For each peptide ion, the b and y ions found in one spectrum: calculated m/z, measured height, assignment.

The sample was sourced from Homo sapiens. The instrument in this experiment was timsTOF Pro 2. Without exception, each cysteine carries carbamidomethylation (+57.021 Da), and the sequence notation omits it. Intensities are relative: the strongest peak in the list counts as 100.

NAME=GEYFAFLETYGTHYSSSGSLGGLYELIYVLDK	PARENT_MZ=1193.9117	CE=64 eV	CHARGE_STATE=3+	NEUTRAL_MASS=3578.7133
|Mass|int|ion|
|:---|:---|:---|
|568.240|24|b(5)|
|750.440|85|y(6)|
|828.393|75|b(7)|
|863.524|100|y(7)|
|992.566|89|y(8)|
|1058.483|55|b(9)|
|1101.060|42|y(20) 2+|
|1155.630|11|y(9)|
|1180.094|92|y(22) 2+|
|1294.584|67|b(24) 2+|
|1325.735|98|y(11)|
|1376.671|84|y(25) 2+|
|1382.757|58|y(12)|
|1433.213|68|y(26) 2+|

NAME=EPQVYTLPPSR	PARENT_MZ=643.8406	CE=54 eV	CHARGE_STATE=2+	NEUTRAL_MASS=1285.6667
|Mass|int|ion|
|:---|:---|:---|
|262.151|56|y(2)|
|359.204|22|y(3)|
|456.257|100|y(4)|
|569.341|32|y(5)|
|670.388|38|y(6)|
|833.452|29|y(7)|
|932.520|43|y(8)|
|1060.579|34|y(9)|

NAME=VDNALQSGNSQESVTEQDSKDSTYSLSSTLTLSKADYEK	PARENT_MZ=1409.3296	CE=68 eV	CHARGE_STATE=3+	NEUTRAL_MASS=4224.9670
|Mass|int|ion|
|:---|:---|:---|
|641.325|38|b(6)|
|785.379|41|b(8)|
|899.422|100|b(9)|
|1054.542|34|y(9)|
|1114.512|79|b(11)|
|1119.063|57|y(20) 2+|
|1162.579|13|y(21) 2+|
|1167.626|45|y(10)|
|1284.122|35|y(23) 2+|
|1292.568|10|b(24) 2+|
|1399.167|12|y(25) 2+|
|1442.737|11|y(13)|
|1492.217|55|y(27) 2+|
|1637.247|73|b(31) 2+|

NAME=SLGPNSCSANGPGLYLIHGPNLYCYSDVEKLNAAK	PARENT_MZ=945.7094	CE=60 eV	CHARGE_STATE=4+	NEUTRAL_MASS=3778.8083
|Mass|int|ion|
|:---|:---|:---|
|1234.618|24|y(21) 2+|
|1237.642|87|y(11)|
|1291.160|94|y(22) 2+|
|1312.595|49|b(14)|
|1319.670|66|y(23) 2+|
|1396.707|16|y(25) 2+|
|1397.142|100|b(26) 2+|
|1397.673|61|y(12)|
|1454.655|28|b(27) 2+|

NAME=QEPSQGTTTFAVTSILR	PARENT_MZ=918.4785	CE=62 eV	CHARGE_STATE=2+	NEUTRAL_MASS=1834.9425
|Mass|int|ion|
|:---|:---|:---|
|1266.705|47|y(12)|
|1394.764|81|y(13)|
|1481.796|86|y(14)|
|1548.754|58|b(15)|
|1578.849|100|y(15)|

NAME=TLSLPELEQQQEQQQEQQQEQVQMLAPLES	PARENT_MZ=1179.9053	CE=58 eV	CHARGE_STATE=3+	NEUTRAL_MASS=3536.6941
|Mass|int|ion|
|:---|:---|:---|
|445.229|54|y(4)|
|516.266|100|y(5)|
|629.350|47|y(6)|
|641.350|72|b(6)|
|754.435|34|b(7)|
|760.391|61|y(7)|
|883.477|80|b(8)|
|888.450|59|y(8)|
|1011.536|56|b(9)|
|1139.594|37|b(10)|
|1372.678|35|y(12)|
|1396.695|23|b(12)|
|1909.914|59|b(16)|

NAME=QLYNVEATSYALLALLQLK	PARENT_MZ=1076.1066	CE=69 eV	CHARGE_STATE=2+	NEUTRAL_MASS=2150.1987
|Mass|int|ion|
|:---|:---|:---|
|388.255|68|y(3)|
|405.213|52|b(3)|
|501.340|93|y(4)|
|614.424|100|y(5)|
|618.325|14|b(5)|
|685.461|94|y(6)|
|747.367|56|b(6)|
|798.545|82|y(7)|
|818.404|60|b(7)|
|911.629|74|y(8)|
|919.452|53|b(8)|
|982.666|79|y(9)|
|1145.729|33|y(10)|
|1232.761|70|y(11)|
|1333.809|60|y(12)|
|1404.846|44|y(13)|
|1533.889|33|y(14)|